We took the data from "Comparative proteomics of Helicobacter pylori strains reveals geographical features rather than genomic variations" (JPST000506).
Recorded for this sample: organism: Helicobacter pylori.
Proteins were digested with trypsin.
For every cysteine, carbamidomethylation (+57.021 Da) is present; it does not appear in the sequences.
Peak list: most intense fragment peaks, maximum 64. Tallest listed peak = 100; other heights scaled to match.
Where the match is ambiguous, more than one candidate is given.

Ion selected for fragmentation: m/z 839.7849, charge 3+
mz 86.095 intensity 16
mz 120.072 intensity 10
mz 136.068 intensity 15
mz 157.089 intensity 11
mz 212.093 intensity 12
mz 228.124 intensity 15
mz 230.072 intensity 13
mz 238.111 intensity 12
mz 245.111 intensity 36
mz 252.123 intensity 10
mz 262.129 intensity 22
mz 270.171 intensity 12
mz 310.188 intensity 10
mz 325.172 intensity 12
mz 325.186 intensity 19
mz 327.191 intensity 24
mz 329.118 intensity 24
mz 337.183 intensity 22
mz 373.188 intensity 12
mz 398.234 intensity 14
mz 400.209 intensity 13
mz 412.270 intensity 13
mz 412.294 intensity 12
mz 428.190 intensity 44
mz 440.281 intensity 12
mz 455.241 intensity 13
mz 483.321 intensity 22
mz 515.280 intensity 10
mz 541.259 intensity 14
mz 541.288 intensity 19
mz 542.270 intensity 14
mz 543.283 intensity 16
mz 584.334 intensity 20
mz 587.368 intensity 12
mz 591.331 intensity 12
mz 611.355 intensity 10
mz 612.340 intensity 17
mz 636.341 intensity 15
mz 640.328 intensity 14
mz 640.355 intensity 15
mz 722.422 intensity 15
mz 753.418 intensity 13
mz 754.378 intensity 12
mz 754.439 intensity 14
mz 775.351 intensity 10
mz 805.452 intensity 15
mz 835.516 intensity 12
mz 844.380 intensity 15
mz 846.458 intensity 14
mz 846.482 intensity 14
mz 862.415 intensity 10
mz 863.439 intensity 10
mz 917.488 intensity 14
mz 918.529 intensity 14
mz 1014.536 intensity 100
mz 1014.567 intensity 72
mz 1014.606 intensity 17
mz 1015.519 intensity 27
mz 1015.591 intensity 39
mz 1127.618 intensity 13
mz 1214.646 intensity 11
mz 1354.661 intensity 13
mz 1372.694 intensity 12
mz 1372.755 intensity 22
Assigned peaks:
587.368	y5
846.482	y7 +CV
1014.567	y9 +PA
1372.755	y13
440.281	b5
722.422	b8 +APN
835.516	b9 +L
245.111	y2-NH3
1127.618	b11-H2O
412.294	a5
86.095	imm. L/I
Best hit: GVIGLAPNLFYGTSIPACVIVLDK
Confidence: high, 90%
Modifications: only the fixed ones
Calculated monoisotopic mass: 2516.3713 Da
Mass error: -15.2 ppm
Matched intensity: 20%
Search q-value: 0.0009
Observed mass: 2516.333 Da
Order taken from the database: G1-L5, A6-N8, F10-Y11, G12-I15, P16-A17, C18-V19, I20-K24